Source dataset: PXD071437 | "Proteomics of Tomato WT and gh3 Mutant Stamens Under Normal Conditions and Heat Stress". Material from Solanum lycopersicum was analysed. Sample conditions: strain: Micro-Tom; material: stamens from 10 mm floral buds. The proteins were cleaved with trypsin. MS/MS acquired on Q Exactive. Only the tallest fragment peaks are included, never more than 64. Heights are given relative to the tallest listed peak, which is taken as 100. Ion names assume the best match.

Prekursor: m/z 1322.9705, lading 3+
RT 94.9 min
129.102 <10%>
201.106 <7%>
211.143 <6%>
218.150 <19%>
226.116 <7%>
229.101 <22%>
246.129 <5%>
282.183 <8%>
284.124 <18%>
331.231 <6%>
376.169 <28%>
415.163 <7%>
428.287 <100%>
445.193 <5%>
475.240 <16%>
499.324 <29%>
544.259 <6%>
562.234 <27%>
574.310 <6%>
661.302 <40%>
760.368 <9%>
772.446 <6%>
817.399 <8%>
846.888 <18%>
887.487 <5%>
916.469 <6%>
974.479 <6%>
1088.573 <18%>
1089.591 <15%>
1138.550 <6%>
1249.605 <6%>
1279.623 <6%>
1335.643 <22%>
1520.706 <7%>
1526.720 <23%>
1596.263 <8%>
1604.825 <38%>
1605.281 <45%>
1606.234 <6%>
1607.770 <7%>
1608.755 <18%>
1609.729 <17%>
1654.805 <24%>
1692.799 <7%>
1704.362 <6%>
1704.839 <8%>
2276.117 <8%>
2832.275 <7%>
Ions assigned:
* 218.150 = y2
* 331.231 = y3
* 428.287 = y4
* 499.324 = y5
* 772.446 = y7
* 1088.573 = y10
* 1335.643 = y12
* 1520.706 = y14
* 1607.770 = y15
* 284.124 = b3
* 415.163 = b4
* 562.234 = b5
* 661.302 = b6
* 760.368 = b7
* 817.399 = b8
* 916.469 = b9
* 129.102 = y1-H2O
* 201.106 = internal PM-CO
* 211.143 = internal PL
* 229.101 = internal PM
* 282.183 = internal LAP
* 376.169 = internal PMF
* 475.240 = internal PMFV
* 574.310 = internal PMFVV
Possible peptides:
1. DAPMFVVGVNENEYKPELDIVSNASC(cam)TTNC(cam)LAPLAK [0.90]
Modified residues: carbamidomethylation on C26 and carbamidomethylation on C30
Measured neutral mass: 3965.890 Da
Residues the ladder does not order: D1-P3, N10-V21, N23-A24, S25-C26, T27-N29, C30-L31, A35-K36